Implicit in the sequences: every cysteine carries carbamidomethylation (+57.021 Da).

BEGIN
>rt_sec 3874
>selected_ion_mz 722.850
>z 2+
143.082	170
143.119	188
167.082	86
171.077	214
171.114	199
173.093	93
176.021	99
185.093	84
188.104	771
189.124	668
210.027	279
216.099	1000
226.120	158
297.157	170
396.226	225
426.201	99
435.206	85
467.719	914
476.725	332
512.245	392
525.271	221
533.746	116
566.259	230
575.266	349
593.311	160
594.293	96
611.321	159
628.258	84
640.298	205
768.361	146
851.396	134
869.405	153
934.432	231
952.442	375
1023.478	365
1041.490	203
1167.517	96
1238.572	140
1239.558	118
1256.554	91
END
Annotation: y2 (189.124) | b2 (216.099) | b6 (512.245) | b7 (611.321) | b13 (1256.554) | y2-18 (171.114) | b7-18 (593.311) | b7-17 (594.293) | b12-18 (1167.517) | b13-18 (1238.572) | b13-17 (1239.558) | a2 (188.104) | int. PGA (226.120) | int. PGAA (297.157) | int. PGAAV (396.226) | int. PGAAVE (525.271)
Putative peptide: NTPGAAVEDQTTAVA
ID confidence: 0.90
Modifications: none | Chemical formula: C59H97N17O25 | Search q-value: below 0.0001 | Residues the ladder does not order: N1-T2, P3-A6, E8-A13, V14-A15

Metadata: For digestion, trypsin was used. Which instrument? Q Exactive.